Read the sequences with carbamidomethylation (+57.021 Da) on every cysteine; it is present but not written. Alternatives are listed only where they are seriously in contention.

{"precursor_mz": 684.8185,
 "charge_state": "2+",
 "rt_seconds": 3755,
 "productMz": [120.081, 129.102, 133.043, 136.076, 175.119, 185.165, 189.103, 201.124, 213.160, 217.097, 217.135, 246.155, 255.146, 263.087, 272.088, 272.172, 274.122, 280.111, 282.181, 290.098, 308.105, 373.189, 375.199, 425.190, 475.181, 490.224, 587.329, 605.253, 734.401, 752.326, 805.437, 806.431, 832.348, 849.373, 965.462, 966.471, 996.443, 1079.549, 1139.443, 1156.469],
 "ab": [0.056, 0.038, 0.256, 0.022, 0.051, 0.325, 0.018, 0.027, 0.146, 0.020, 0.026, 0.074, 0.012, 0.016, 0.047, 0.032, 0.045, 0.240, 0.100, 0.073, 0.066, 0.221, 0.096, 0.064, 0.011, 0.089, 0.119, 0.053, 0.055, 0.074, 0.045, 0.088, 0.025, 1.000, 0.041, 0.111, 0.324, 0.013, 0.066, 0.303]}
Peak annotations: 120.081 (imm(F)), 133.043 (imm(C(cam))), 175.119 (y1), 185.165 (a2), 213.160 (b2), 246.155 (y2), 274.122 (internal-IC), 280.111 (internal-CF-CO), 308.105 (internal-CF), 373.189 (b3), 375.199 (y3), 425.190 (y7^2), 475.181 (internal-PFDD), 490.224 (y4), 605.253 (y5), 752.326 (y6), 832.348 (y7-NH3), 849.373 (y7), 996.443 (y8), 1139.443 (y9-NH3), 1156.469 (y9)
Top candidate: VICFPFDDEAR [99%]
Mass error: +3.3 ppm
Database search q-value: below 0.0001
From protein: Uncharacterized protein (SMACR_07145, A0A8S8ZIV7)
Precursor neutral mass: 1367.622 Da
Order not fixed by the main ion series: V1-I2
Looks chimeric with: SSDLCAFPAFPR/2 at m/z 684.32, with 272.172 (y2), 290.098 (b3), 587.329 (y5), 734.401 (y6), 805.437 (y7), 965.462 (y8)

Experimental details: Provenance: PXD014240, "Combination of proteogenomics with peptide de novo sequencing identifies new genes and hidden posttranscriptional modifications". The specimen is from Sordaria macrospora. Sample details: strain: R19027 (wild type); genotype: wild type; genome: PRJNA391581; material: mycelium; time: 7 days; medium: BMM liquid medium; method: trypsin digestion, pH 8. The proteins had been digested by trypsin.